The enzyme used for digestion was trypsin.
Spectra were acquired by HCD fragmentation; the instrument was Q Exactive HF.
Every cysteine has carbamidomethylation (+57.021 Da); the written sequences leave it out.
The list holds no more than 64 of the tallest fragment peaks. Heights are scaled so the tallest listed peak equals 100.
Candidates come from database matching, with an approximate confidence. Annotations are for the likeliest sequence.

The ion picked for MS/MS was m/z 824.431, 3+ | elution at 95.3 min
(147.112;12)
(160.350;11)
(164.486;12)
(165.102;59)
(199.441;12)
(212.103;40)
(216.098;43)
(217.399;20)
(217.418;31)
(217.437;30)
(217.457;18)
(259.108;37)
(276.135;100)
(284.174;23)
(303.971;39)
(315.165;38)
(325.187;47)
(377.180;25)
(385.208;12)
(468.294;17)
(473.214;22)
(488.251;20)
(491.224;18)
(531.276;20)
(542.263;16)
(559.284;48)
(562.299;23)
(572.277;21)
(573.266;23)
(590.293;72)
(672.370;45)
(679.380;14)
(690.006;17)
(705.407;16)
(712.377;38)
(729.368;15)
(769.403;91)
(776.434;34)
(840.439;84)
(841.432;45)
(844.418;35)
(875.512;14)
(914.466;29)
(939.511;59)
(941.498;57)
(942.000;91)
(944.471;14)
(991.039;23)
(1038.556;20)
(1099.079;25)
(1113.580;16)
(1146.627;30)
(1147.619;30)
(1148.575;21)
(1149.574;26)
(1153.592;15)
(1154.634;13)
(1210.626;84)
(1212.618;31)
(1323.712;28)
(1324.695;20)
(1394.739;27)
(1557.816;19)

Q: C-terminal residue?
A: Lysine (K)

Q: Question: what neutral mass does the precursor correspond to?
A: Take the m/z, subtract 1.00728, multiply what remains by 3, and you get 2470.271 Da.

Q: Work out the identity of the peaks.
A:
147.112,y1
284.174,y2
468.294,y4
712.377,y6
769.403,y7
385.208,y7++
840.439,y8
939.511,y9
1153.592,y11
1210.626,y12
1323.712,y13
1394.739,y14
1557.816,y15
941.498,y18++
991.039,y19++
276.135,b2
377.180,b3
491.224,b4
590.293,b5
914.466,b8
1148.575,b10
705.407,y7-CH4SO
875.512,y9-CH4SO
1146.627,y12-CH4SO
259.108,b2-NH3
473.214,b4-H2O
572.277,b5-H2O
573.266,b5-NH3
562.299,a5
212.103,internal-PN
216.098,internal-TN
315.165,internal-TNV
325.187,internal-PNI
488.251,internal-PNIY
559.284,internal-PNIYA
672.370,internal-PNIYAI
942.000,y18++ isotope
1149.574,b10 isotope

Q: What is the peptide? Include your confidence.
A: FQTNVPNIYAIGDVVAGPM[+15.9949]LAHK, near certain

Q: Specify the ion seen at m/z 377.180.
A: m/z 377.180 represents b3, namely the first 3 residues (FQT), charge 1+.

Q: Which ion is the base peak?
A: The ion observed at m/z 276.135 is b2. It represents the first 2 residues (FQ), charge 1+.

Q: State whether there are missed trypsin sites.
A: No missed cleavages.